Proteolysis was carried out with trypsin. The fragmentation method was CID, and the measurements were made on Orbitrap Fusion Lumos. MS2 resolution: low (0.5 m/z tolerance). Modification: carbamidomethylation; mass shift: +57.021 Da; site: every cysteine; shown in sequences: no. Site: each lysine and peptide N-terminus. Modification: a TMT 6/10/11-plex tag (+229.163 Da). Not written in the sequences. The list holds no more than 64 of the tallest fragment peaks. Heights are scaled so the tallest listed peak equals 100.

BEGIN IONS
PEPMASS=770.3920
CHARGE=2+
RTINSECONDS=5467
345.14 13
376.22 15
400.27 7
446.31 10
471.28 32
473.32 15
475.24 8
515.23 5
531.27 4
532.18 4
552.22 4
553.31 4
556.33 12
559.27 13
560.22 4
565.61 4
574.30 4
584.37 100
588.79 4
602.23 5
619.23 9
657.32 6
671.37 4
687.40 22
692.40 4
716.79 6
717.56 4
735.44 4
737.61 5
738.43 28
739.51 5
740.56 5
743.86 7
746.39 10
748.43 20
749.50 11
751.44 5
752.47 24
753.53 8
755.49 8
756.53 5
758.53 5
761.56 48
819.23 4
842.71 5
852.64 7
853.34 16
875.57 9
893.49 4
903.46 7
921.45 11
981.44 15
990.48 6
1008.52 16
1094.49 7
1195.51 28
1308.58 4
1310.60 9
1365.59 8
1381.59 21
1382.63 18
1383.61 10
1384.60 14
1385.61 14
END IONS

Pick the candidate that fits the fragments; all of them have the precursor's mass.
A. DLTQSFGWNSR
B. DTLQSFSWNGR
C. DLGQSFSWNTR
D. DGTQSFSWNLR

B - DTLQSFSWNGR.

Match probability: 99%
Peak annotations: 761.56 -> prec-18^2 | 1195.51 -> y10 | 687.40 -> b4 | 1008.52 -> b7 | 853.34 -> y7 | 981.44 -> y8 | 345.14 -> b1 | 559.27 -> b3 | 921.45 -> b6 | 446.31 -> b2 | 746.39 -> a5 | 619.23 -> y5 | 1365.59 -> b10 | 1094.49 -> y9 | 903.46 -> b6-18 | 990.48 -> b7-18 | 515.23 -> y4-17 | 602.23 -> y5-17 | 1308.58 -> b9 | 560.22 -> b3 isotope | 531.27 -> a3 | 893.49 -> a6 | 532.18 -> y4